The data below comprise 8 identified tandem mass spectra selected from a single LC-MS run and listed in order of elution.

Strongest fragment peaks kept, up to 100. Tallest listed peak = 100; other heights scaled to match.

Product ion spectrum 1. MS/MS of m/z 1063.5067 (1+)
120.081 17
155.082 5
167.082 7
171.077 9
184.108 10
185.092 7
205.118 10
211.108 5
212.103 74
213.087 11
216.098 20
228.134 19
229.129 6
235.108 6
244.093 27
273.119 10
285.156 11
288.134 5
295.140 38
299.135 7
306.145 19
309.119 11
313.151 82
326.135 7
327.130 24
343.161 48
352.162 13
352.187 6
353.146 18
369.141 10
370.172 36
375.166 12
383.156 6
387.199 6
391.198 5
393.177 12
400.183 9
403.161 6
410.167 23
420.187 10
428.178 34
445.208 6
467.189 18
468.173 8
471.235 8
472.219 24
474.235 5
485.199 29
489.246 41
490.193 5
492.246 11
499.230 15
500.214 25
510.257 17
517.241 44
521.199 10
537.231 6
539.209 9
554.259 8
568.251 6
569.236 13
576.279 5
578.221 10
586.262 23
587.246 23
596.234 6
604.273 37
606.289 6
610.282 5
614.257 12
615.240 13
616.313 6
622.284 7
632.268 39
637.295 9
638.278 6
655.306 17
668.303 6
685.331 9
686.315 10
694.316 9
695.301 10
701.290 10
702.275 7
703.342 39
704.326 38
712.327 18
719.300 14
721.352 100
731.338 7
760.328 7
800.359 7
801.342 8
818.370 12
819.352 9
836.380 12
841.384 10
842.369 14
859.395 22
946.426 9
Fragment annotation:
120.081 imm(F)
205.118 y2
228.134 b2
273.119 int. NTG
288.134 int. TGF-18
295.140 int. PNT-18
306.145 int. TGF
313.151 int. PNT
327.130 int. DPN
343.161 b3
352.187 y3
370.172 int. PNTG
391.198 y4-18
393.177 int. TGFS
420.187 int. NTGF
428.178 int. DPNT
492.246 y5-18
510.257 y5
517.241 int. PNTGF
537.231 b5-17
554.259 b5
604.273 int. PNTGFS
606.289 y6-18
637.295 b6-18
638.278 b6-17
655.306 b6
694.316 b7-18
695.301 b7-17
703.342 y7-18
704.326 y7-17
712.327 b7
721.352 y7
818.370 y8-18
819.352 y8-17
836.380 y8
841.384 b8-18
842.369 b8-17
859.395 b8
946.426 b9
Proposed peptides:
  VQDPNTGFSV, probability 99%

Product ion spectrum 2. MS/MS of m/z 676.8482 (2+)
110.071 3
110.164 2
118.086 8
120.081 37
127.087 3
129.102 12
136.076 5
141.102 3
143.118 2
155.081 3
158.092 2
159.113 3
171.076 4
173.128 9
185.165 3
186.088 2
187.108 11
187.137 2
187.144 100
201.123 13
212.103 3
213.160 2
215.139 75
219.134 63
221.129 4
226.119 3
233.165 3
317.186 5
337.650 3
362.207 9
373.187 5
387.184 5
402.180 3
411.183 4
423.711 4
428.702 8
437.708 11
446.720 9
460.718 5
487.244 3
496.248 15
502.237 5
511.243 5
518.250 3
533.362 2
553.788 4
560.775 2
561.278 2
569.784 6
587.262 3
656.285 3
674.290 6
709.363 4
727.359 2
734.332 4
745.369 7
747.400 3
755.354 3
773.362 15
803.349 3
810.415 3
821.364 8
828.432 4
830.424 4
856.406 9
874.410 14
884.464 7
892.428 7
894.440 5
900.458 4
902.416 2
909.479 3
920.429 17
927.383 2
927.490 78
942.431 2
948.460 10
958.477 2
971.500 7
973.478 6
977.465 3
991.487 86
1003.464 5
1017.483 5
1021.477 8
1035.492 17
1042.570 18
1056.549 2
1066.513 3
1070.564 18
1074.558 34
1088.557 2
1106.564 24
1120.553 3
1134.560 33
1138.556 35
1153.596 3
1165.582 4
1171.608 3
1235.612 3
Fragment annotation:
118.086 y1
120.081 imm(F)
159.113 int. SV-28
187.108 int. SV
187.144 a2
201.123 y2-18
215.139 b2
219.134 y2
362.207 b3
373.187 b6-17^2
487.244 y9-18^2
496.248 y9^2
518.250 b9^2
560.775 y10-18^2
561.278 y10-18^2 M+1
569.784 y10^2
587.262 int. PM(+15.99)RGE
674.290 int. PM(+15.99)RGES
745.369 b6-17
747.400 y7
884.464 b8-64
894.440 y8
927.490 y9-64
948.460 b8
971.500 b9-64
973.478 y9-18
991.487 y9
1017.483 b9-18
1035.492 b9
1070.564 b10-64
1074.558 y10-64
1106.564 a10
1120.553 y10-18
1134.560 b10
1138.556 y10
1171.608 b11-64
1235.612 b11
Proposed peptides:
  TLFPM(+15.99)RGESVTV, probability 99%

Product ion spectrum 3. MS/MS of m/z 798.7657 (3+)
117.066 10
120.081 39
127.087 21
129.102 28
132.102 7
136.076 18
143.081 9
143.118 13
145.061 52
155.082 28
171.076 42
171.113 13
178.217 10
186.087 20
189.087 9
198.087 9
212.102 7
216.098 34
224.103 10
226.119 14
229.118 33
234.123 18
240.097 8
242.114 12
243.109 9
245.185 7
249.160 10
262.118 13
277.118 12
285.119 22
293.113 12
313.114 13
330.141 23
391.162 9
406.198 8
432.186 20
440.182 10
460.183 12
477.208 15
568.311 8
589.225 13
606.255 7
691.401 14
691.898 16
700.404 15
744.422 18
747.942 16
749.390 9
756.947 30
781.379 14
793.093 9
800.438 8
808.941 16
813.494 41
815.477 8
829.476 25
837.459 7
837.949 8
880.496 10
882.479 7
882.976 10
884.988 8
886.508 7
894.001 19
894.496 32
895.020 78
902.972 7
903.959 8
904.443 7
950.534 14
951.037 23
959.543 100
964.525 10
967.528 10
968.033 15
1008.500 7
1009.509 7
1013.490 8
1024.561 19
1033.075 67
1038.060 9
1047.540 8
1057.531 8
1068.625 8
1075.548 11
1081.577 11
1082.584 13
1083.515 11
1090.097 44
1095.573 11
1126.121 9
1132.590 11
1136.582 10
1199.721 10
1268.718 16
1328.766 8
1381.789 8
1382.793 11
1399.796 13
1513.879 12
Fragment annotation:
117.066 a2
120.081 imm(F)
132.102 y1
136.076 imm(Y)
143.118 int. GL-28
145.061 b2
171.113 int. GL
186.087 int. AN
198.087 b3-18
216.098 b3
234.123 int. NF-28
243.109 int. GAN
245.185 y2
262.118 int. NF
277.118 int. FE
293.113 int. EY
313.114 b4-17
330.141 b4
391.162 int. NFE
406.198 int. EYI
440.182 int. FEY
460.183 b5-17
477.208 b5
589.225 b6-17
606.255 b6
691.401 y13-18^2
691.898 y13-18^2 M+1
700.404 y13^2
747.942 y14-18^2
756.947 y14^2
793.093 parent-17^3
813.494 y15^2
886.508 y16-17^2
895.020 y16^2
950.534 y17-18^2
951.037 y17-17^2
959.543 y17^2
1024.561 y18-17^2
1033.075 y18^2
1075.548 b20^2
1081.577 y19-17^2
1090.097 y19^2
1199.721 y11
1328.766 y12
1381.789 y13-18
1382.793 y13-18 M+1
1399.796 y13
Proposed peptides:
  SGANFEYIIAEKRGKNNTVGLI, probability 99%

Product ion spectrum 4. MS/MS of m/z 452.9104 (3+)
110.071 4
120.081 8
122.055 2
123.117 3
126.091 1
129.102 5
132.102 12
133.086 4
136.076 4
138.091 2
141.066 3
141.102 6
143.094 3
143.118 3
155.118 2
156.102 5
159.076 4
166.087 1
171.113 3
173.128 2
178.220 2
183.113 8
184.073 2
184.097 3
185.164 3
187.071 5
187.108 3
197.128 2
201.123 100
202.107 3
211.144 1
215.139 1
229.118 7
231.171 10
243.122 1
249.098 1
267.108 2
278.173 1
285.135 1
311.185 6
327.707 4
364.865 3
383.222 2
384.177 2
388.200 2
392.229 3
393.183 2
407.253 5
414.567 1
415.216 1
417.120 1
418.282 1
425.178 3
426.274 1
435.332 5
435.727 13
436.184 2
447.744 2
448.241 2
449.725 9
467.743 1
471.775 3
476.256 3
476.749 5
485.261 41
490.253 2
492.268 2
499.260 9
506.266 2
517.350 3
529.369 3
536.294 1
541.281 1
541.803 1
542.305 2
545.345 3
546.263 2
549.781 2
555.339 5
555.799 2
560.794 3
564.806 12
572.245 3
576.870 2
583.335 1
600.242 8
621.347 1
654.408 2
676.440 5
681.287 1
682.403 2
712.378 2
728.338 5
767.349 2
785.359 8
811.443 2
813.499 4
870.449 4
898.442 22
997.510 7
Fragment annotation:
110.071 imm(H)
120.081 imm(F)
132.102 y1
201.123 a2
229.118 b2
231.171 y2
407.253 y7^2
414.567 y11^3
471.775 y8^2
529.369 y5
536.294 y9^2
555.799 y10-18^2
564.806 y10^2
621.347 y11^2
676.440 y6
681.287 b6
813.499 y7
Proposed peptides:
  DLGEEHFKGLVL, probability 99%

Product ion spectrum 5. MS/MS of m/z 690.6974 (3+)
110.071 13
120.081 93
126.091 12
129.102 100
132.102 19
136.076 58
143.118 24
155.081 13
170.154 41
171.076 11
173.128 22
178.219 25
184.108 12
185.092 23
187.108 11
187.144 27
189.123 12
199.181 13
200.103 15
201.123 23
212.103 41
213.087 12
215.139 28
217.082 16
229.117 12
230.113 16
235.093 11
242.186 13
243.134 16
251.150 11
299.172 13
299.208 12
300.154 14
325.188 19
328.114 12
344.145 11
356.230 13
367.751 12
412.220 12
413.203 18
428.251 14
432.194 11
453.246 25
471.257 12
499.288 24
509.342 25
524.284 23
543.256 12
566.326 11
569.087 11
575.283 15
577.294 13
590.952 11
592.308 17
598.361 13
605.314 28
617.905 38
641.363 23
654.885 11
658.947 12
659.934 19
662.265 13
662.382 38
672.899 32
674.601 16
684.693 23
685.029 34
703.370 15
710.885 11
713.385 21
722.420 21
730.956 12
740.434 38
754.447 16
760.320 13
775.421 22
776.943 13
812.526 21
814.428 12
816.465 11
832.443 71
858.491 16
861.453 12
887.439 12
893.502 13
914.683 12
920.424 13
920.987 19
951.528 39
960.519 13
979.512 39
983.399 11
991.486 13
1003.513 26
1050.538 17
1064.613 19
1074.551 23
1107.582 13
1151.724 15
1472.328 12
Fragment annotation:
120.081 imm(F)
136.076 imm(Y)
212.103 b2-18
213.087 b2-17
217.082 y2-18
230.113 b2
235.093 y2
299.208 int. KGL
300.154 int. GLE
356.230 int. GGLK
412.220 b4-18
413.203 b4-17
428.251 int. KGLE
575.283 b5-18
605.314 y5
684.693 parent-18^3
685.029 parent-17^3
775.421 y7
814.428 y8-18
832.443 y8
920.987 y17^2
979.512 y9
1003.513 b9-17
1050.538 y10
1074.551 b10-17
Proposed peptides:
  QTSLYKGLEAFGGLKLEDT, probability 90%

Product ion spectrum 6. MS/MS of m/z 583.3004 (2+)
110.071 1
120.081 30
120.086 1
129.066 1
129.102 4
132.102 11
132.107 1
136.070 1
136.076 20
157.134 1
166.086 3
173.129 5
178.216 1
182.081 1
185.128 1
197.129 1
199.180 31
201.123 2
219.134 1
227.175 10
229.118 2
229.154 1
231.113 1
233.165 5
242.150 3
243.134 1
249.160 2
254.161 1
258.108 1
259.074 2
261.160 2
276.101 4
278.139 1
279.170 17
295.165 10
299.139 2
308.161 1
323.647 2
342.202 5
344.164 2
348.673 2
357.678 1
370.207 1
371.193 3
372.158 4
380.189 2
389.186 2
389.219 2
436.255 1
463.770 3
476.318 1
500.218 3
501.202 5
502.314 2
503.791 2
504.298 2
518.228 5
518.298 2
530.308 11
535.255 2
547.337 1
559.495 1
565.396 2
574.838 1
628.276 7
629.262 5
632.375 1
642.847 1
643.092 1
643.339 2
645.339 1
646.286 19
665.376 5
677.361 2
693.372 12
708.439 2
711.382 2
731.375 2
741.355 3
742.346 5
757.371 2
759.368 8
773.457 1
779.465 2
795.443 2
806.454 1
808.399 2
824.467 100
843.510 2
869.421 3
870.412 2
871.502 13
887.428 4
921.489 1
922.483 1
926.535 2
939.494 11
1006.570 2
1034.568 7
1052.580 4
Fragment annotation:
120.081 imm(F)
132.102 y1
259.074 b2-17
261.160 y2-18
276.101 b2
279.170 y2
370.207 int. QIQ
371.193 int. IEQ
372.158 b3-17
389.186 b3
389.219 y3-18
500.218 b4-18
501.202 b4-17
518.228 b4
628.276 b5-18
629.262 b5-17
646.286 b5
731.375 a6
741.355 b6-18
742.346 b6-17
759.368 b6
869.421 b7-18
887.428 b7
Proposed peptides:
  QM(+15.99)IEQIQFI, probability 99%
Probable second peptide in the scan: LLDPRIYYI [z=2] - b2 227.175, y2 295.165, b3 342.202, b6 708.439, y6 824.467, b7 871.502, y7 939.494, b8 1034.568, y8 1052.580

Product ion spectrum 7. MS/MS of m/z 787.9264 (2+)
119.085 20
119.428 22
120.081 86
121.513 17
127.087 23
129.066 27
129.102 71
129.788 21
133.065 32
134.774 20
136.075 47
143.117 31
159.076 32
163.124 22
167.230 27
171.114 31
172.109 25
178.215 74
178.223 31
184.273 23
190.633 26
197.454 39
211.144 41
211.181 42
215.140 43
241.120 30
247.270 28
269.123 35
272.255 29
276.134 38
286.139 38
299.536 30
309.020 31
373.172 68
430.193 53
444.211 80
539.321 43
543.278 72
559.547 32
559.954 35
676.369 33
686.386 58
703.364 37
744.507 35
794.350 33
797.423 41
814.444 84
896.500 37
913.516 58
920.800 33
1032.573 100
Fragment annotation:
120.081 imm(F)
143.117 a2
171.114 b2
286.139 b3
373.172 b4
430.193 b5
539.321 int. PLLTN
543.278 b6
686.386 int. PLLTNF
1032.573 y9
Proposed peptides:
  AVDSGIPLLTNFQVT, probability 90%

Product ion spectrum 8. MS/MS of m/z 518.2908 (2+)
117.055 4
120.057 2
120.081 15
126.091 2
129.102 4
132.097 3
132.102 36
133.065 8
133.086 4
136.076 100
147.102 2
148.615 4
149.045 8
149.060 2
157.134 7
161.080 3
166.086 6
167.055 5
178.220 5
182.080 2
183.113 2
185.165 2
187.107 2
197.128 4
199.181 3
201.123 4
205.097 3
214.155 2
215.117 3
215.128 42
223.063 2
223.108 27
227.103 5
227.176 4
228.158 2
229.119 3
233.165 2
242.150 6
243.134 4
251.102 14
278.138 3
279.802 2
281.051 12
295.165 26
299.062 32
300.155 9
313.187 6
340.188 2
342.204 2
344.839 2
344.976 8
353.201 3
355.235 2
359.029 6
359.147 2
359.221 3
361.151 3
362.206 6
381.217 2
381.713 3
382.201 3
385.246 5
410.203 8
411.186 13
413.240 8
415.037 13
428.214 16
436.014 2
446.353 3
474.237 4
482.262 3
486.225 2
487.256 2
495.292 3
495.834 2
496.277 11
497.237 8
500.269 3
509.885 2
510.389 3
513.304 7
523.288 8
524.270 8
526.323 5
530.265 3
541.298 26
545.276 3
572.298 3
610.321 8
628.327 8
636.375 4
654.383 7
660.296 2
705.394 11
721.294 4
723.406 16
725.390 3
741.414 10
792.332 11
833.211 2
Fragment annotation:
132.102 y1
136.076 imm(Y)
183.113 int. IS-18
199.181 int. II-28
201.123 int. IS
214.155 a2
223.108 int. SY-28
227.176 int. II
229.119 int. DI
242.150 b2
251.102 int. SY
295.165 y2
300.155 int. LAD
313.187 b3
342.204 int. DII
382.201 y3
410.203 b4-18
411.186 b4-17
413.240 int. LADI
428.214 b4
513.304 a5
523.288 b5-18
524.270 b5-17
541.298 b5
636.375 b6-18
654.383 b6
741.414 b7
Proposed peptides:
  QLADIISYL, probability 99%

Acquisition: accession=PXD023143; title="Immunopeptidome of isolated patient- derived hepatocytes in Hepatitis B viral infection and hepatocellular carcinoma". The biological source of the sample is Homo sapiens. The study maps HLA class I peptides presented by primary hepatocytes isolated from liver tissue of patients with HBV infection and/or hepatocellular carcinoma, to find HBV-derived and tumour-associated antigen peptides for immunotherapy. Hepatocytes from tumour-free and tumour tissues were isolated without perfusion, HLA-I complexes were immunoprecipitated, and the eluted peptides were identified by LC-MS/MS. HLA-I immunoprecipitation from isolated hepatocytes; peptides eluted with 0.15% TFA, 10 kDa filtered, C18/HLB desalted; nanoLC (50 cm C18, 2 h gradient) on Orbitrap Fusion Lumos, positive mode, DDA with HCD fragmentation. Experimental condition: extract: HLA-I bound peptides (immunoprecipitation). No protease step here; the peptides were measured undigested. Spectra were acquired by HCD fragmentation; the instrument was Orbitrap Fusion Lumos.